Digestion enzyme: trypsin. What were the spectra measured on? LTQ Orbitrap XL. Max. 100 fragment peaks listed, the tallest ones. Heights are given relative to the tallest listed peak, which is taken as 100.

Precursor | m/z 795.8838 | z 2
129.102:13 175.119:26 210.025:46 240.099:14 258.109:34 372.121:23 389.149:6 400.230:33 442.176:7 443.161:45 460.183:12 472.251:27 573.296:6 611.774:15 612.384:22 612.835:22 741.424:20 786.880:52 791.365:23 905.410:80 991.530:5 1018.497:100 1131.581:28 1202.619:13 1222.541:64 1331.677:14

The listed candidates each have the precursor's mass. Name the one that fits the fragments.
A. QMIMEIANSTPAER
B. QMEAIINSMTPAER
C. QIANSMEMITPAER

QMEAIINSMTPAER, labeled B.

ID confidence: near certain
Assignments: 175.119 y1, 372.121 b3-17, 389.149 b3, 442.176 b4-18, 443.161 b4-17, 460.183 b4, 472.251 y4, 573.296 y5, 786.880 precursor-18(2+), 791.365 y7, 905.410 y8, 1018.497 y9, 1131.581 y10, 1202.619 y11, 1331.677 y12